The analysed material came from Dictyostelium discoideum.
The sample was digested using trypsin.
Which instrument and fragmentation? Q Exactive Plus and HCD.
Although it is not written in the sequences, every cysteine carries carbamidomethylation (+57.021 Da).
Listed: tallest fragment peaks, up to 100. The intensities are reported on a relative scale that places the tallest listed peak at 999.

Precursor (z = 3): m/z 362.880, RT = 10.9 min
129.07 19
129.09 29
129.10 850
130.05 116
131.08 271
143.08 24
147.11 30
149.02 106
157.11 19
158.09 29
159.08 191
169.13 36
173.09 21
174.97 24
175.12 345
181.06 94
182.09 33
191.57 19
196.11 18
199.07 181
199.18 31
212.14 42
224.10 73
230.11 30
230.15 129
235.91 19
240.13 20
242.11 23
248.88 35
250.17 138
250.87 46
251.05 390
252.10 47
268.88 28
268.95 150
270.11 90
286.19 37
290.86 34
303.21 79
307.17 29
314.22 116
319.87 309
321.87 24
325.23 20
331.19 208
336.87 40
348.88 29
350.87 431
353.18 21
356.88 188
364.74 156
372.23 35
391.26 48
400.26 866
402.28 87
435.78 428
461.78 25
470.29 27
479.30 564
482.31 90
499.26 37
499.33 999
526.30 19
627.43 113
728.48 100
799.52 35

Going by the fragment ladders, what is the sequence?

Precursor (3+) at m/z 362.880: neutral mass 1085.618 Da.

y series, C-terminal residue first, counted from water plus a proton (19.018):
y1 175.12: +156.10 = R
y2 303.21: +128.09 = K
y3 402.28: +99.07 = V
y4 499.33: +97.05 = P
y5 627.43: +128.10 = K
y6 728.48: +101.05 = T
y7 799.52: +71.04 = A
From the end of the y ladder to the whole peptide (MH+): 287.11 = residues left unassigned

Sequence with mass gaps: [gap 287.11]ATKPVKR.

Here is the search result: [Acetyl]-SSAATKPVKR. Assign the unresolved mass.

- [Acetyl]-SSA: calculated 287.112, observed 287.11
The peptide's calculated mass is 1085.619 Da.

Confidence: 0.99
Assignments: 130.05: b1, 131.08: int SA-CO, 143.08: int AA, 157.11: y1-H2O, 158.09: y1-NH3, 159.08: int SA, 173.09: int AT, 175.12: y1, 199.07: b2-H2O, 212.14: int TK-H2O, 230.11: int SAA, 230.15: int TK, 250.17: y4^2, 270.11: b3-H2O, 286.19: y2-NH3, 290.86: y8^3, 303.21: y2, 314.22: y5^2, 319.87: y9^3, 356.88: precursor-H2O^3, 364.74: y6^2, 372.23: int AATK, 391.26: y7-H2O^2, 400.26: y7^2, 402.28: y3, 435.78: y8^2, 470.29: y9-H2O^2, 479.30: y9^2, 482.31: y4-NH3, 499.33: y4, 627.43: y5, 728.48: y6, 799.52: y7